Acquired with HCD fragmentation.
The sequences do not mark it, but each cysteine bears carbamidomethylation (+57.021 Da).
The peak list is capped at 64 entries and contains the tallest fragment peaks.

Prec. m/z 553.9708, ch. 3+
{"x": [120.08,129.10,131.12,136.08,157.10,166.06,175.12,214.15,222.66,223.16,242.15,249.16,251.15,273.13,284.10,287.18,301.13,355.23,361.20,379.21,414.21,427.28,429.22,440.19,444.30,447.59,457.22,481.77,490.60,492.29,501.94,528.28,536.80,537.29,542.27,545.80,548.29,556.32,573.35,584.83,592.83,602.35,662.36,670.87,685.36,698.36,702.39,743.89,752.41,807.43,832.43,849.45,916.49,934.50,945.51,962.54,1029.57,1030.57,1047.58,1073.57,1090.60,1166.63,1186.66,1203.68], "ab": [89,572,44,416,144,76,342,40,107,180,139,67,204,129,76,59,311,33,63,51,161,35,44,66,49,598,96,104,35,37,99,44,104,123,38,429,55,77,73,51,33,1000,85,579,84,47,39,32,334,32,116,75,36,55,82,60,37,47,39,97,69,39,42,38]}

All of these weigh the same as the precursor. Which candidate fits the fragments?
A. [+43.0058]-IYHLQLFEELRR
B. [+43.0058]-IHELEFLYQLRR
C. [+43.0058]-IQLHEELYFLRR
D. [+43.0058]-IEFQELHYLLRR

Choice A ([+43.0058]-IYHLQLFEELRR). The b and y ions that match come to 18 for A, 5 for B, 5 for C and 5 for D.

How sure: 0.99
Assignments:
602.35,y9²⁺
447.59,y10³⁺
670.87,y10²⁺
129.10,a1
545.80,y8²⁺
136.08,immonium Y
175.12,y1
752.41,y11²⁺
301.13,int YH
251.15,int HL
223.16,int HL-CO
414.21,int YHL
157.10,b1
242.15,int LQ
273.13,int YH-CO
537.29,y8-NH3²⁺
832.43,y6-NH3
222.66,y3²⁺
536.80,y8-H2O²⁺
481.77,y7²⁺
501.94,y11³⁺
1073.57,y8-NH3
457.22,b3
120.08,immonium F
662.36,y10-NH3²⁺
685.36,y5-NH3
945.51,y7-NH3
556.32,y4-NH3
849.45,y6
573.35,y4
1090.60,y8
962.54,y7
287.18,y4²⁺
548.29,precursor-NH3³⁺
379.21,int HLQ
444.30,y3
698.36,b5
528.28,int EELR
429.22,a3
1186.66,y9-NH3
214.15,int LQ-CO
702.39,y5
542.27,int YHLQ
1203.68,y9
492.29,int HLQL
427.28,y3-NH3
355.23,int LQL
743.89,y11-NH3²⁺